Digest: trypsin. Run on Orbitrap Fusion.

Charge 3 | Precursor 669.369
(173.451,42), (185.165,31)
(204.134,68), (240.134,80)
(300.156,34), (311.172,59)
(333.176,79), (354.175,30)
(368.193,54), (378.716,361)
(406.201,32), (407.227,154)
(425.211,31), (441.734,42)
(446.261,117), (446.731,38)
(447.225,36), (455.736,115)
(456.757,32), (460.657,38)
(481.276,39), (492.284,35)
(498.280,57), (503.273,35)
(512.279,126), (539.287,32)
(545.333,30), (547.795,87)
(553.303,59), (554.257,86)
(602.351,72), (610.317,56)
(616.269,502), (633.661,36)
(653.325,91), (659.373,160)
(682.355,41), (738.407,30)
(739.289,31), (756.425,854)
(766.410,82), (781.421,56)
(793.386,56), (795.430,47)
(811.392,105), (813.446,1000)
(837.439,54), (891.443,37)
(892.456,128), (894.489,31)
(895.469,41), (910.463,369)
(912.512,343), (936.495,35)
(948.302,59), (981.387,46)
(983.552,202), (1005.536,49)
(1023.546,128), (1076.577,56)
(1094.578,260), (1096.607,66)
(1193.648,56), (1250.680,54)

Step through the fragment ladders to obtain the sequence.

Precursor (3+) at m/z 669.369: neutral mass 2005.085 Da.

From the C-terminus, the y series, with water plus one proton (19.018) as its origin:
y2 204.134: +185.116 = perhaps G + K (order unknown)
y3 333.176: +129.042 = E
y4 446.261: +113.085 = L/I
y5 545.333: +99.072 = V
y6 602.351: +57.018 = G
y7 659.373: +57.022 = G
y8 756.425: +97.052 = P
y9 813.446: +57.021 = G
y10 912.512: +99.066 = V
y11 983.552: +71.040 = A
Step from the final y ion to the whole peptide (MH+): 1022.54 = a gap, left open

b ladder as read from the N-terminus, with a proton (1.007) as the base:
b ion 682.355: +681.348 = a gap, left open
b ion 811.392: +129.037 = E
b ion 910.463: +99.071 = V
b ion 1023.546: +113.083 = L/I
b ion 1094.578: +71.032 = A
b ion 1193.648: +99.070 = V
b ion 1250.680: +57.032 = G

Partial sequence: (681.348 Da)EVLAVGPGGVLE(185.116 Da). Each L may be isoleucine.

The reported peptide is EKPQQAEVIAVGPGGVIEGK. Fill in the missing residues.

- EKPQQA: calculated 681.345, observed 681.348
- GK: calculated 185.116, observed 185.116
Total: 2005.084 Da calculated, 2005.085 Da from the precursor.

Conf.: 0.99
Explained peaks: y9 at 813.446; y8 at 756.425; b8 at 910.463; y8^2+ at 378.716; y10 at 912.512; b10 at 1094.578; y11 at 983.552; y7 at 659.373; y9^2+ at 407.227; b8-18 at 892.456; b9 at 1023.546; b9^2+ at 512.279; y4 at 446.261; b8^2+ at 455.736; b7 at 811.392; int PQQAEV at 653.325; b10^2+ at 547.795; int PQQAE at 554.257; b2-18 at 240.134; y3 at 333.176; y6 at 602.351; y2 at 204.134; int VGPG at 311.172; b7-18 at 793.386; b11 at 1193.648; b10-18 at 1076.577; b12 at 1250.680; b9-18 at 1005.536; y9-18 at 795.430; b6 at 682.355; b8-18^2+ at 446.731; b8-17^2+ at 447.225; b9-18^2+ at 503.273; y11^2+ at 492.284; int AEV at 300.156; b7^2+ at 406.201; y10^2+ at 456.757; b10-17^2+ at 539.287; int PQQA at 425.211; y5 at 545.333; y8-18 at 738.407; int PQQ at 354.175